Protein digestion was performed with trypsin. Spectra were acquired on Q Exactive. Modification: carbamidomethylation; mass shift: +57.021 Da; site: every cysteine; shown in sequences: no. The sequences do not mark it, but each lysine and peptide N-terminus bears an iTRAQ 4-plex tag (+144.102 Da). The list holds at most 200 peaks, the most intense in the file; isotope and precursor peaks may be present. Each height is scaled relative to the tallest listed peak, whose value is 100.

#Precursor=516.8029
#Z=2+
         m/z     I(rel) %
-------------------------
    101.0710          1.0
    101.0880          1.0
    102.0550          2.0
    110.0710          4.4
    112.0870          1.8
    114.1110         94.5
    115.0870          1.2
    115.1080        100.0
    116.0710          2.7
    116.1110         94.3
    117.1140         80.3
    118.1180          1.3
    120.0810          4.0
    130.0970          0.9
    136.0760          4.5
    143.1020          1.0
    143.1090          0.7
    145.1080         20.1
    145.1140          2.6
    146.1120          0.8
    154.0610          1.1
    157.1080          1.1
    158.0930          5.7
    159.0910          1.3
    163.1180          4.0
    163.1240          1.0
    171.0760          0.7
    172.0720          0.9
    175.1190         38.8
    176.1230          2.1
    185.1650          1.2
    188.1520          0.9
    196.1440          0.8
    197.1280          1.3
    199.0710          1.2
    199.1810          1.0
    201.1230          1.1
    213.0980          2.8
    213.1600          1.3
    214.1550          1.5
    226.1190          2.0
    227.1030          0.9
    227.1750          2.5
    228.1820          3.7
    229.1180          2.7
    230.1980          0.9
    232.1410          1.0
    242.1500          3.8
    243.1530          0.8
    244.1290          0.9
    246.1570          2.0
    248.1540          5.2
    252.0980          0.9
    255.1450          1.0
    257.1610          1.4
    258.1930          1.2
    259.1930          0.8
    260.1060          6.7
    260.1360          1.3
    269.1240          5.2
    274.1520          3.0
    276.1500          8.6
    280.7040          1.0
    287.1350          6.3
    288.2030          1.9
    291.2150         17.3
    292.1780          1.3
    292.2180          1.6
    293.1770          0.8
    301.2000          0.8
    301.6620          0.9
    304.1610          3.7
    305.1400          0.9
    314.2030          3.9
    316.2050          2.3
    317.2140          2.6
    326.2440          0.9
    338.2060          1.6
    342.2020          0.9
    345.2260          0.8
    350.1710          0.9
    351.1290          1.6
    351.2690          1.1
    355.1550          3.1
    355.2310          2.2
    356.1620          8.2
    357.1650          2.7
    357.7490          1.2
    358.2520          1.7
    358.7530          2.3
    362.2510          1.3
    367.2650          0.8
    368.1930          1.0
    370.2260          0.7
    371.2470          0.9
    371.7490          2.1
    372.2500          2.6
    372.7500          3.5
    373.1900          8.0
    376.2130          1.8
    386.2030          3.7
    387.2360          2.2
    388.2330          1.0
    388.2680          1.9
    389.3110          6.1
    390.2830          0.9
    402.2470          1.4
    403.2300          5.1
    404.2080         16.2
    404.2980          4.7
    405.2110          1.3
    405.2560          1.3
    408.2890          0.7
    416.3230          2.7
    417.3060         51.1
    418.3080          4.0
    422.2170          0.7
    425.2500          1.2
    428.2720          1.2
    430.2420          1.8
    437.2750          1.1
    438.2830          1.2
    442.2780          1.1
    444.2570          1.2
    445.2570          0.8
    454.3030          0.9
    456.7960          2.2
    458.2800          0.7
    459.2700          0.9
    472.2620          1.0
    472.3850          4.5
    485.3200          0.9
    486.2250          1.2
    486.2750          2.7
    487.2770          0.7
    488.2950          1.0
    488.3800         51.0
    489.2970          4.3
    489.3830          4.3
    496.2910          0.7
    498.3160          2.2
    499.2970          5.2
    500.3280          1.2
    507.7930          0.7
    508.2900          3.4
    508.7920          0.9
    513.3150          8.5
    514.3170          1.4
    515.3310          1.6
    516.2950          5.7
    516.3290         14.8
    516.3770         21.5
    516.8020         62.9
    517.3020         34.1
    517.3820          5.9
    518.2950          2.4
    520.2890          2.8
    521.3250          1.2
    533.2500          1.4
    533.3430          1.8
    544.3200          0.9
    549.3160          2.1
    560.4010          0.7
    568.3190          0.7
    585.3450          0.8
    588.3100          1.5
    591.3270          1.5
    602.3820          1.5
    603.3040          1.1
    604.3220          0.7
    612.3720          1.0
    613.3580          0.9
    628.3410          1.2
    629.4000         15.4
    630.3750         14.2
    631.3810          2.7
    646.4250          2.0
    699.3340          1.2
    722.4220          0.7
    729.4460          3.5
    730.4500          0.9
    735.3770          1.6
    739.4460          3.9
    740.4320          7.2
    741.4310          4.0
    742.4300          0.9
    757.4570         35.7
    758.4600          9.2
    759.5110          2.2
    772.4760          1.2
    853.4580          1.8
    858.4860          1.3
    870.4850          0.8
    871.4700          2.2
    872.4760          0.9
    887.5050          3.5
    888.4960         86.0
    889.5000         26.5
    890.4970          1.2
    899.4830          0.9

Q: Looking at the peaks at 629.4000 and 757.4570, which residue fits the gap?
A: With a residue mass of 128.0586, glutamine (Q) matches the gap of 128.0570.

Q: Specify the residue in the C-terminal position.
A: That is arginine (R).

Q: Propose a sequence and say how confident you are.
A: MQILVER (0.95)

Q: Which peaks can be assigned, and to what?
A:
ion	m/z
reporter ion	115.1080
reporter ion	114.1110
reporter ion	116.1110
reporter ion	117.1140
p(2+)	516.8020
y1	175.1190
y6	757.4570
p(2+) isotope	517.3020
tag ion	145.1080
b2	404.2080
y5	629.4000
b4	630.3750
y6 isotope	758.4600
b1	276.1500
y6-NH3	740.4320
y2-NH3	287.1350
y1-NH3	158.0930
a1	248.1540
y3	403.2300
a3	489.2970
y6-NH3 isotope	741.4310
y6-H2O	739.4460
y2	304.1610
b5	729.4460
p-NH3(2+)	508.2900
b4 isotope	631.3810
internal QIL	355.2310
y1 isotope	176.1230
imm. E	102.0550
imm. R-NH3	112.0870
a2	376.2130
a4	602.3820
b6	858.4860
b2 isotope	405.2110
reporter ion isotope	118.1180
y1-H2O	157.1080
b4-H2O	612.3720
imm. Q	101.0710
b5 isotope	730.4500
y6-NH3 2nd isotope	742.4300
p-NH3(2+) isotope	508.7920
internal ILV	326.2440
internal QILV	454.3030
internal LVE	342.2020
tag ion isotope	146.1120
p-H2O(2+)	507.7930
y6-H2O(2+)	370.2260